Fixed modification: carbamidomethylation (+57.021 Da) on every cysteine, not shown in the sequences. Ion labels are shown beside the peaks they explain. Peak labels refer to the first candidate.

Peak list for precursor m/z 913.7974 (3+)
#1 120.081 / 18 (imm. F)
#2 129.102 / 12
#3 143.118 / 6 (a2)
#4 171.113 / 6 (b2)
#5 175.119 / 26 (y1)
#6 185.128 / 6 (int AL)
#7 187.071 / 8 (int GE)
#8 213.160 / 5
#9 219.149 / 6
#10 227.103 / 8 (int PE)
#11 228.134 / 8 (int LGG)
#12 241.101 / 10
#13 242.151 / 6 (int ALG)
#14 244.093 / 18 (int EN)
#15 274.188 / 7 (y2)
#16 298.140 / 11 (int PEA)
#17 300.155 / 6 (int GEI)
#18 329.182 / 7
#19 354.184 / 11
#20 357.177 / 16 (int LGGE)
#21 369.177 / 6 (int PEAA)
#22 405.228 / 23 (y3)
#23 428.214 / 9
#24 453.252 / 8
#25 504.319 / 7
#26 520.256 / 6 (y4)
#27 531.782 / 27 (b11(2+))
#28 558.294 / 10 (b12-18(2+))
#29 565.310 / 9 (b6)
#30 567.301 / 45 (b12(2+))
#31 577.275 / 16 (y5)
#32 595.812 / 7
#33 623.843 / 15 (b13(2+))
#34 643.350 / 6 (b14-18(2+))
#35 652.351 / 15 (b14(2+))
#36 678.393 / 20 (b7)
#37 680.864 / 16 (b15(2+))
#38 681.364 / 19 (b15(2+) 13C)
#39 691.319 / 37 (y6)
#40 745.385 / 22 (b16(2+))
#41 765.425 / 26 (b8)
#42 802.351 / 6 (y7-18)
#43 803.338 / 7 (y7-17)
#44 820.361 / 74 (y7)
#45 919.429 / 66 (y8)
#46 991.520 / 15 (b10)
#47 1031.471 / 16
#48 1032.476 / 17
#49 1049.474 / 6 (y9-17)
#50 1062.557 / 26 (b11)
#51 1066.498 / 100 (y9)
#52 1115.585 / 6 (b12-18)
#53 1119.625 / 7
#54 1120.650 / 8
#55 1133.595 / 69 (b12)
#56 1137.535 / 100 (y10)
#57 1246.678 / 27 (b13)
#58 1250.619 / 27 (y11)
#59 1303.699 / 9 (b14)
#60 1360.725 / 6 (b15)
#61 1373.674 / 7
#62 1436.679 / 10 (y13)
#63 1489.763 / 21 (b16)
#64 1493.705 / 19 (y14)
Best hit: GLSIGHISPEAALGGEIAFVENGDMVR
Conf.: 99%
Elemental formula: C119H191N33O39S | Calculated mass: 2738.3698 Da | Precursor mass error: +0.2 ppm | Intensity explained: 88% | Backbone bonds with an ion: 21 of 26 | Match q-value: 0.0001 | Protein: Dihydroxy-acid dehydratase (ilvD, A0A857DJ01) | Residues: 474-500 | Organism: Dehalobacter restrictus | Observed mass: 2738.370 Da | Stretches of unproven order: G1-L2, S3-H6, P9-E10

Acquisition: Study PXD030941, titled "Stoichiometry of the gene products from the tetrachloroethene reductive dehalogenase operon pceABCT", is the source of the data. The analysed material came from Dehalobacter restrictus. Cleavage enzyme: trypsin. The instrument in this experiment was Orbitrap Exploris 480; ions were fragmented by HCD.